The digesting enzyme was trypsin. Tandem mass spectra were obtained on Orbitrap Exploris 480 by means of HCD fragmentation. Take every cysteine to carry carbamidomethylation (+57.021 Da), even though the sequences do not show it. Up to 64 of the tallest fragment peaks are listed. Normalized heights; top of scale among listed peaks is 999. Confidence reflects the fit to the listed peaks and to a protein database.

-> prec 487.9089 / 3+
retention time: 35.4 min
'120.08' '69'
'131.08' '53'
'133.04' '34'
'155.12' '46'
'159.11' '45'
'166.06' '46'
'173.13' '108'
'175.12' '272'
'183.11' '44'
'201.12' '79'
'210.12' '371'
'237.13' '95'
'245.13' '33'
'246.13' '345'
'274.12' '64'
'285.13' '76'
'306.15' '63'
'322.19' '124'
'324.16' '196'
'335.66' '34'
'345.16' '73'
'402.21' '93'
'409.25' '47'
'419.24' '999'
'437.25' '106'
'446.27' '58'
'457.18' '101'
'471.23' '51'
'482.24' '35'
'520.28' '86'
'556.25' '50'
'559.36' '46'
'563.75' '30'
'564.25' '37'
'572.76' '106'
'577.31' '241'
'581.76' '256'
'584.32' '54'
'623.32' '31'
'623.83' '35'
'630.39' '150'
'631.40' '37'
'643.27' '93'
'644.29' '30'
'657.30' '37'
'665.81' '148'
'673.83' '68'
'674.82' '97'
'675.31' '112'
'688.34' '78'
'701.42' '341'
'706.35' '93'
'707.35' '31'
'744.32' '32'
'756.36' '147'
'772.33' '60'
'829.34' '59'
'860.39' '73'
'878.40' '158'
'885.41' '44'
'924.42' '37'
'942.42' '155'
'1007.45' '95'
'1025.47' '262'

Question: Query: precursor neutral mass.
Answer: The expression (m/z − 1.00728) × 3 evaluates to 1460.705 Da.

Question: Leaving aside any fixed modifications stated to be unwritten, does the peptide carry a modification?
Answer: No, nothing to report.

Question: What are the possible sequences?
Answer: LSVHFGDEGTPFR
Confidence: high

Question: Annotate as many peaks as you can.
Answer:
120.08  Imm-F
173.13  a2
175.12  y1
183.11  b2-H2O
201.12  b2
210.12  y3 2+
237.13  VH internal
245.13  PF internal
285.13  HF internal
306.15  SVH-H2O internal
322.19  y2
324.16  SVH internal
402.21  y3-NH3
409.25  a4
419.24  y3
437.25  b4
457.18  HFGD internal
471.23  SVHF internal
520.28  y4
572.76  y10-H2O 2+
577.31  y5
581.76  y10 2+
584.32  b5
623.32  b6-H2O
665.81  y12-H2O 2+
674.82  y12 2+
688.34  y6-H2O
706.35  y6
756.36  b7
860.39  y8-H2O
878.40  y8
885.41  b8
924.42  b9-H2O
942.42  b9
1007.45  y9-H2O
1025.47  y9